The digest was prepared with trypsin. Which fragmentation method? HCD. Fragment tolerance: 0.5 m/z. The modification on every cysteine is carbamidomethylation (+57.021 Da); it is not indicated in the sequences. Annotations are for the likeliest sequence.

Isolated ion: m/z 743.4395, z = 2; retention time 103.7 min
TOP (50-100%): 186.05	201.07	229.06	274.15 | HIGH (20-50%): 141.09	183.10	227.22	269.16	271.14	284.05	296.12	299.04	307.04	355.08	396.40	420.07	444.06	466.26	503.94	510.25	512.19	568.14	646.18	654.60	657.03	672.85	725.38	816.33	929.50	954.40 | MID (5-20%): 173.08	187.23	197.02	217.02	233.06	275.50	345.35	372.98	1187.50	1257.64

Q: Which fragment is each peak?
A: 201.07 (a2); 229.06 (b2); 307.04 (y2); 420.07 (y3); 444.06 (b5); 646.18 (y5); 816.33 (y7); 929.50 (y8); 1257.64 (y12)

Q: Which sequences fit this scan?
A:
#1 DLASGLIGLLLICK (confidence 95%)